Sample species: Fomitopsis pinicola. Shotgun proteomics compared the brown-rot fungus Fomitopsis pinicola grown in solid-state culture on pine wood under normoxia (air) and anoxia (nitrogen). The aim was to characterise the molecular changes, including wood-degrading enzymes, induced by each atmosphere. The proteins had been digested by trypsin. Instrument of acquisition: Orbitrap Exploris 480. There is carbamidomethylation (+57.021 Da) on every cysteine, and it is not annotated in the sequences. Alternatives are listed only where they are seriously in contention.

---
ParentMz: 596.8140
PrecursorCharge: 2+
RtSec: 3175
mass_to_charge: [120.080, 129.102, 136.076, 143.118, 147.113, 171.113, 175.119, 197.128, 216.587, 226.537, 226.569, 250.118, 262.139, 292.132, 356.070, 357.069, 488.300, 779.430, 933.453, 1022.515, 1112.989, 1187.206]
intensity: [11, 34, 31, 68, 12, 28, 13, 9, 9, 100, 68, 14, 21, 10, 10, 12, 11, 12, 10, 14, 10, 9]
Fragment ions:
y1-H2O: 129.102
imm Y: 136.076
a2: 143.118
y1: 147.113
b2: 171.113
y2: 262.139
y6: 779.430
y8: 1022.515
Possible identities:
* GLENYQLLDK 99%
Mods: none | Formula: C53H85N13O18 | Calculated monoisotopic mass: 1191.6136 Da | Mass error: -0.1 ppm | Explained intensity: 43% | Backbone bonds with an ion: 4 of 9 | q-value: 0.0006 | Observed mass: 1191.613 Da | Order not shown by the fragments: G1-L2, E3-N4, Y5-L8